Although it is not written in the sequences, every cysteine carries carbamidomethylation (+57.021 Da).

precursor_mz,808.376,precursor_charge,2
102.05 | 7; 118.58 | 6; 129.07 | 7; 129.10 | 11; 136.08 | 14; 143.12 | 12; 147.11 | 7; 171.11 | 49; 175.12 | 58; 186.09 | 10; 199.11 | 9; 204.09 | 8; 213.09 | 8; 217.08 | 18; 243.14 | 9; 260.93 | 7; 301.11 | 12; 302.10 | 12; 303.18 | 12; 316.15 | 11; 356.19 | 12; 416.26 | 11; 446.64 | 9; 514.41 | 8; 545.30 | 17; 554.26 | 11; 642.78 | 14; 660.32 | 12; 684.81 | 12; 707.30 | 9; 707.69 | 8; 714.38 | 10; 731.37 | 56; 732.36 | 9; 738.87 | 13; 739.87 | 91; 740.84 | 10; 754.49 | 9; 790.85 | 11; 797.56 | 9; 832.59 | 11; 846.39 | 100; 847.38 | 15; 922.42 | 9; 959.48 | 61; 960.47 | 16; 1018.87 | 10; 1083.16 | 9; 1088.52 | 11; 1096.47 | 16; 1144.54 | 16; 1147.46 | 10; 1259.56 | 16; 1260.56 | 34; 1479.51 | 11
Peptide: VAGQDGQ(deam)IDADELQR
Reliability: 75%
Alternatives: VAGQDGQIDADELQR via the M+1 peak (10%); VAGQ(deam)DGQIDADELQR (5%)
Taxon: Homo sapiens
Fragment ions for the first candidate: 102.05 immonium E; 129.07 int AG; 143.12 a2; 171.11 b2; 175.12 y1; 186.09 int GQ; 301.11 int GQD; 302.10 int DGQ(deam); 303.18 y2; 356.19 b4; 416.26 y3; 545.30 y4; 660.32 y5; 731.37 y6; 846.39 y7; 959.48 y8; 1088.52 y9; 1260.56 y11

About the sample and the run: The sample was prepared from Homo sapiens. Spectra were acquired by HCD fragmentation.